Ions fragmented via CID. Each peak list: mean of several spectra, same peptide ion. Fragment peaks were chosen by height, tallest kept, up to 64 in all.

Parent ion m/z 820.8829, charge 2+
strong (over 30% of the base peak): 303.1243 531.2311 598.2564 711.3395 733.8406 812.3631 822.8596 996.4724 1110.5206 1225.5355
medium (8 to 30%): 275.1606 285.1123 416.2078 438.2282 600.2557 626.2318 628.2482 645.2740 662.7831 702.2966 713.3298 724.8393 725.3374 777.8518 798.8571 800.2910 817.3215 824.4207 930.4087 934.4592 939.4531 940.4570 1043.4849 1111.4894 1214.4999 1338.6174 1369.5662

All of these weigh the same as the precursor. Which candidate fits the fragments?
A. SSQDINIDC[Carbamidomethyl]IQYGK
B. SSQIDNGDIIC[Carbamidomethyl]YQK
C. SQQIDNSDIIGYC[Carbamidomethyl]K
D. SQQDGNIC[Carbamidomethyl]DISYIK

B, namely SSQIDNGDIIC[Carbamidomethyl]YQK. Match counts for b and y ions: 7 for A, 17 for B, 1 for C and 1 for D.

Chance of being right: 0.99
Ions assigned: 598.2564 y4; 711.3395 y5; 1225.5355 y10; 996.4724 y8; 812.3631 p-NH3 2+; 531.2311 b5; 733.8406 y12 2+; 303.1243 b3; 628.2482 b6-NH3; 438.2282 y3; 416.2078 b4; 824.4207 y6; 930.4087 b9; 800.2910 b8-NH3; 1338.6174 y11; 702.2966 b7; 285.1123 b3-H2O; 1043.4849 b10; 645.2740 b6; 939.4531 y7; 724.8393 y12-H2O 2+; 817.3215 b8